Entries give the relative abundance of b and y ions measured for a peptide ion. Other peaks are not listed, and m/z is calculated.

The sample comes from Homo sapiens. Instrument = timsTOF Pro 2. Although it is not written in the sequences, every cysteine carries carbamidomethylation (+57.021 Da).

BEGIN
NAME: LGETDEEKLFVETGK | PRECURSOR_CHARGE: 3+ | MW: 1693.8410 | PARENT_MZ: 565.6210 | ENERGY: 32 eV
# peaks
> 300.1554 ... 37 b3
> 305.1819 ... 48 y3
> 434.2245 ... 41 y4
> 533.2930 ... 47 y5
> 631.3192 ... 26 b11^2+
> 645.2726 ... 31 b6
> 680.3614 ... 47 y6
> 698.3538 ... 47 y12^2+
> 762.8751 ... 39 y13^2+
> 791.3857 ... 100 y14^2+
> 793.4454 ... 39 y7
> 902.4102 ... 32 b8
> 921.5404 ... 37 y8
> 1015.4943 ... 22 b9
> 1050.5830 ... 38 y9
> 1162.5626 ... 10 b10
> 1179.6256 ... 37 y10
> 1294.6525 ... 12 y11
> 1395.7002 ... 22 y12
END

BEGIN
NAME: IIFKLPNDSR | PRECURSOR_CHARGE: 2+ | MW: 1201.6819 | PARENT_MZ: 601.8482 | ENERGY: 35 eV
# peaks
> 262.1510 ... 50 y2
> 374.2438 ... 38 b3
> 377.1779 ... 28 y3
> 491.2209 ... 43 y4
> 502.3388 ... 38 b4
> 588.2736 ... 100 y5
> 615.4229 ... 30 b5
> 701.3577 ... 85 y6
> 829.4526 ... 43 y7
> 941.5455 ... 19 b8
> 976.5211 ... 65 y8
> 1028.5775 ... 32 b9
> 1089.6051 ... 33 y9
END

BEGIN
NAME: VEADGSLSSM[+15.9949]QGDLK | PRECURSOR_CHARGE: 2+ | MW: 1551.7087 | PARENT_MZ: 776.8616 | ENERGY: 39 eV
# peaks
> 229.1183 ... 89 b2
> 415.1823 ... 75 b4
> 559.2358 ... 54 b6
> 672.3199 ... 39 b7
> 707.3392 ... 26 y6
> 759.3519 ... 92 b8
> 794.3713 ... 23 y7
> 881.4033 ... 100 y8
> 994.4874 ... 59 y9
> 1121.4779 ... 19 b11
> 1138.5409 ... 40 y11
> 1253.5677 ... 19 y12
> 1324.6050 ... 96 y13
END

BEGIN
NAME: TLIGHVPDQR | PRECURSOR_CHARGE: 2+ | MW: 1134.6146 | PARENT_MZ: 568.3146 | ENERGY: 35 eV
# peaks
> 303.1775 ... 100 y2
> 515.2573 ... 66 y4
> 522.3035 ... 36 b5
> 614.3256 ... 25 y5
> 621.3719 ... 26 b6
> 751.3846 ... 26 y6
> 808.4060 ... 72 y7
> 833.4516 ... 34 b8
> 921.4901 ... 42 y8
END

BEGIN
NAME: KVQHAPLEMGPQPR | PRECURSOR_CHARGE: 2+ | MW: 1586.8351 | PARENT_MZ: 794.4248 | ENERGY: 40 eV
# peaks
> 356.2292 ... 51 b3
> 493.2881 ... 100 b4
> 564.3253 ... 61 b5
> 685.3450 ... 40 y6
> 774.4621 ... 79 b7
> 814.3876 ... 18 y7
> 1024.5244 ... 89 y9
> 1095.5615 ... 46 y10
> 1232.6205 ... 65 y11
END

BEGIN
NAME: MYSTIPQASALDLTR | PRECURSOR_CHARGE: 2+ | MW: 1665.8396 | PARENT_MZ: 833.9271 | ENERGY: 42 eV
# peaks
> 295.1111 ... 78 b2
> 483.1908 ... 35 b4
> 504.2776 ... 34 y4
> 596.2748 ... 30 b5
> 617.3617 ... 34 y5
> 688.3988 ... 36 y6
> 775.4308 ... 57 y7
> 846.4680 ... 14 y8
> 974.5266 ... 28 y9
> 1071.5793 ... 100 y10
> 1184.6633 ... 30 y11
> 1278.6035 ... 13 b12
> 1285.7111 ... 19 y12
> 1372.7430 ... 34 y13
END

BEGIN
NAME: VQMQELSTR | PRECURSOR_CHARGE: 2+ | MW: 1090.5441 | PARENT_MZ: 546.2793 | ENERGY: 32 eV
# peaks
> 363.1987 ... 63 y3
> 476.2827 ... 29 y4
> 487.2333 ... 47 b4
> 605.3253 ... 76 y5
> 733.3839 ... 39 y6
> 864.4244 ... 100 y7
> 992.4830 ... 7 y8
END

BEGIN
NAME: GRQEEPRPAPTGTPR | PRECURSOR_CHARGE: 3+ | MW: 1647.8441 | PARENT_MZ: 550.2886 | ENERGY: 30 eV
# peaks
> 350.1928 ... 93 y7^2+
> 471.2310 ... 23 b4
> 525.2961 ... 100 y10^2+
> 600.2736 ... 96 b5
> 628.3413 ... 79 y6
> 689.3471 ... 58 b13^2+
> 718.3680 ... 96 y13^2+
> 737.8735 ... 80 b14^2+
> 796.4186 ... 69 y14^2+
> 796.4312 ... 51 y8
END

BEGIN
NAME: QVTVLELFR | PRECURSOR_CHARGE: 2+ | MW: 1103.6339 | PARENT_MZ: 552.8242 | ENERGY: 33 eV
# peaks
> 322.1874 ... 38 y2
> 435.2714 ... 15 y3
> 564.3140 ... 70 y4
> 677.3981 ... 46 y5
> 776.4665 ... 21 y6
> 877.5142 ... 100 y7
> 976.5826 ... 24 y8
END